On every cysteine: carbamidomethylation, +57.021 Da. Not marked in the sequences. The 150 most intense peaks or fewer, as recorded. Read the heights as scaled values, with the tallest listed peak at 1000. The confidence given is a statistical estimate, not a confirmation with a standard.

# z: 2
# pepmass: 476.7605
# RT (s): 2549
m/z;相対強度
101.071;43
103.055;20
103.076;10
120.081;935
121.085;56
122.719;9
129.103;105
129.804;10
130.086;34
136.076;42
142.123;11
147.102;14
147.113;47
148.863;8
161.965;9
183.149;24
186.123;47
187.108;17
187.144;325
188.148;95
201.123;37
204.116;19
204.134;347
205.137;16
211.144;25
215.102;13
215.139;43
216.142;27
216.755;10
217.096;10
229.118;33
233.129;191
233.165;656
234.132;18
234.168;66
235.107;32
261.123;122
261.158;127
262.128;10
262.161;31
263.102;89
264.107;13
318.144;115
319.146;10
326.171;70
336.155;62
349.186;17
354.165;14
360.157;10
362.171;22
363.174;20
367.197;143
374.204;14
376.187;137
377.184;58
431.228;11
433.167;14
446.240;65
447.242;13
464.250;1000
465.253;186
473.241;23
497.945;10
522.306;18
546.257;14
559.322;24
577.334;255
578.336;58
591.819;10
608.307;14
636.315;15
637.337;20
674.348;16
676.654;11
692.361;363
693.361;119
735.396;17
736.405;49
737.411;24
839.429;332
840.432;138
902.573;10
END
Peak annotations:
y4	464.250
immonium F	120.081
a2	233.165
y6	692.361
y2	204.134
y7	839.429
y5	577.334
int PY-CO	233.129
y4 isotope	465.253
y3	367.197
y7 isotope	840.432
b3	376.187
b2	261.158
int PY	261.123
y6 isotope	693.361
int PYG	318.144
y1-H2O	129.103
int FD	263.102
int DLP	326.171
a2 isotope	234.168
y4-H2O	446.240
y5 isotope	578.336
immonium F isotope	121.085
y1	147.113
y2-H2O	186.123
immonium Y	136.076
int DL-CO	201.123
y1-NH3	130.086
int DL	229.118
int FD-CO	235.107
b2 isotope	262.161
int LP	211.144
int LP-CO	183.149
int FDLP	473.241
int PY-CO isotope	234.132
y3-H2O	349.186
y2-NH3	187.108
y6-H2O	674.348
y2 isotope	205.137
int LPY	374.204
int FD isotope	264.107
y4-H2O isotope	447.242
int LPYG	431.228
int PYG isotope	319.146
int PY isotope	262.128
Call: IFDLPYGK
Match probability: 0.99
Formula: C47H69N9O12 | Theoretical neutral mass: 951.5066 Da | Mass error: -0.1 ppm | Explained intensity: 85% | Neutral mass: 951.506 Da | Order taken from the database: none

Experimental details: Peptides were generated by digestion with trypsin. The instrument in this experiment was Q Exactive HF; ions were fragmented by HCD.